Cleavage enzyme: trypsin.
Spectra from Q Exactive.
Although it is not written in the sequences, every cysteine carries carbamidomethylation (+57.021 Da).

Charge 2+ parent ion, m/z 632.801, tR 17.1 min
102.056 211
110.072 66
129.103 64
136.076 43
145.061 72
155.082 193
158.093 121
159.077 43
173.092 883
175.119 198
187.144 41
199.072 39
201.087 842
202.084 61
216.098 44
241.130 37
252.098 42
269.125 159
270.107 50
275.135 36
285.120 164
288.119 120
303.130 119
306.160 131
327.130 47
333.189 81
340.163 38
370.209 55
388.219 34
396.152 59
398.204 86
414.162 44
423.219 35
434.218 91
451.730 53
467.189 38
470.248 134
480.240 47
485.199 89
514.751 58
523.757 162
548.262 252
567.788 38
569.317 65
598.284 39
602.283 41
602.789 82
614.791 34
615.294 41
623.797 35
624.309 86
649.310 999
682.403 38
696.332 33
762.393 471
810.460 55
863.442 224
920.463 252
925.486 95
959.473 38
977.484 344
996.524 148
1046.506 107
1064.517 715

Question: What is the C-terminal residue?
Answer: The residue is arginine (R).

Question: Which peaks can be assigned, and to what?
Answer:
  649.31 y5
  173.09 a2
  201.09 b2
  1064.52 y10
  762.39 y6
  977.48 y9
  548.26 y4
  920.46 y8
  863.44 y7
  102.06 imm(E)
  175.12 y1
  523.76 y10-H2O++
  306.16 y2
  158.09 y1-NH3
  288.12 b3
  303.13 internal SGGT
  1046.51 y10-H2O
  434.22 y3
  485.20 b6-H2O
  145.06 internal SG
  202.08 internal SGG
  451.73 y8-H2O++
  270.11 b3-H2O
  327.13 b4-H2O
  480.24 y9-H2O++
  216.10 internal TN
  159.08 internal GT
  598.28 b7-H2O
  623.80 precursor-H2O++
  423.22 y7-H2O++

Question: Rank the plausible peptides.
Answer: AESGGTITNQMR, very high